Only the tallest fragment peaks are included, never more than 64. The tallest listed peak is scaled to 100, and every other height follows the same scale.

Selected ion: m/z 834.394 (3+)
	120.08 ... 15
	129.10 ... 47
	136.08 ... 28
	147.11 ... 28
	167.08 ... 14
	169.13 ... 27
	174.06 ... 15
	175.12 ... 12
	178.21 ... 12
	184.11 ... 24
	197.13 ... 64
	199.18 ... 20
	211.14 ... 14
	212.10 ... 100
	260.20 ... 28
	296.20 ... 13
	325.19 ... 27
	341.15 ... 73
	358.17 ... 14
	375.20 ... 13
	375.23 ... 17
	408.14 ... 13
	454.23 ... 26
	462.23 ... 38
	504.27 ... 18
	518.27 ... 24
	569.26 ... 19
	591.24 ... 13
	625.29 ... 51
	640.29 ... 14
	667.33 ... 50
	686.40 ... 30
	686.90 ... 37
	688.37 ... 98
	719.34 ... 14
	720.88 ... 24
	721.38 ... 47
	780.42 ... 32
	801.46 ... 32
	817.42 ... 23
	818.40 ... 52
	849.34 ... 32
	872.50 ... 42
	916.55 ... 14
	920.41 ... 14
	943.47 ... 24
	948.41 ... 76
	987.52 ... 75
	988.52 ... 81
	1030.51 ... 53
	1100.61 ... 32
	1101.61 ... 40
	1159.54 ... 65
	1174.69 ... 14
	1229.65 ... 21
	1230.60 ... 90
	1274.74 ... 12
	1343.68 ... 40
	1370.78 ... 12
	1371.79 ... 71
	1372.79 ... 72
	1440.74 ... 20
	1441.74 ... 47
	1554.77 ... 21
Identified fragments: 147.11: y1 +K; 260.20: y2 +I; 375.23: y3 +D; 504.27: y4 +E; 667.33: y5 +Y; 780.42: y6 +L; 943.47: y7 +Y; 1030.51: y8 +S; 1230.60: y10 +AE; 1343.68: y11 +I; 1554.77: y13 +PN; 129.10: y1-H2O; 325.19: int PNI; 408.14: int YED; 569.26: int YLYE; 136.08: imm. Y
Best match: [+42.0106]-DKW[+15.9949]TGW[+15.9949]VPNIAESYLYEDIK (fairly confident, 90%)
Modified residues: acetylation on the N-terminus, oxidation on W3 and oxidation on W6
Formula: C116H165N25O37
Theoretical neutral mass: 2500.1798 Da
Backbone bonds with an ion: 11 of 19

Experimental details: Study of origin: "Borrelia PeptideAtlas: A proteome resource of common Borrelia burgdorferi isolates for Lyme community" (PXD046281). Species: Borreliella burgdorferi.